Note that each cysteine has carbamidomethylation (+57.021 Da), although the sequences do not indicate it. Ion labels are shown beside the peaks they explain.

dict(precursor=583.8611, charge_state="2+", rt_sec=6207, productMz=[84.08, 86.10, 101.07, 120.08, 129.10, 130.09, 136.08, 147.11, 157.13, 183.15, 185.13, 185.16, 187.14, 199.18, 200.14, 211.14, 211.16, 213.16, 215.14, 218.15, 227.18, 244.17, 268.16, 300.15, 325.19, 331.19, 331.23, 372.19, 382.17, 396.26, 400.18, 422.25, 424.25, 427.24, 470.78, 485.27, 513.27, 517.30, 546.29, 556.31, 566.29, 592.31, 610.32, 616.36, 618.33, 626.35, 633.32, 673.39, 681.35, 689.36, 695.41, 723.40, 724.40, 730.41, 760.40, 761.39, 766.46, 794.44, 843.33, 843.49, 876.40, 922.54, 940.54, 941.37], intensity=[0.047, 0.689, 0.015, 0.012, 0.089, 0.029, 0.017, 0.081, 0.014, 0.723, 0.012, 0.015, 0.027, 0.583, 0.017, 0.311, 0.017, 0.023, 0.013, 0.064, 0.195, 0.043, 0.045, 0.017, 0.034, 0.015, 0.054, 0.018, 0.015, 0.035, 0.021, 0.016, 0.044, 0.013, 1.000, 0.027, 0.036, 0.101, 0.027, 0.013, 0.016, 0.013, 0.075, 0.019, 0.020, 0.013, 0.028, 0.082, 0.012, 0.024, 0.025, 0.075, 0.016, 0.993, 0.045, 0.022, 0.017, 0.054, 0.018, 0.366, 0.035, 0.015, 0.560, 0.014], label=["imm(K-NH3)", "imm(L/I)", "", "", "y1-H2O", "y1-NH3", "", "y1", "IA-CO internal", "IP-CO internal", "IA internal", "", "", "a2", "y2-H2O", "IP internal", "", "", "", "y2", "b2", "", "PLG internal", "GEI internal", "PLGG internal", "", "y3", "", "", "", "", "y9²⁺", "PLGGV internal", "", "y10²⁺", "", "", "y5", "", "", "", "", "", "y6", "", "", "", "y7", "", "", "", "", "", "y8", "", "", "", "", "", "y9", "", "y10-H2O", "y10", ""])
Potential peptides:
- IIPLGGVGEIAK 0.99
Mods: none; Elemental formula: C54H95N13O15; Bond coverage: 9 of 11; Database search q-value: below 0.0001; Protein match: Ribonuclease J 2 (rnj2, Q99UJ7); Protein positions: 13-24; Taxon: Staphylococcus aureus; Stretches of unproven order: G8-E9

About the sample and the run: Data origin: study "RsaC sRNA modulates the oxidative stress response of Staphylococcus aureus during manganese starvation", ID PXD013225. The origin of the sample is Staphylococcus aureus. Sample conditions: material: cytoplasmic proteins; method: label-free nanoLC-MS/MS. Cleavage enzyme: trypsin.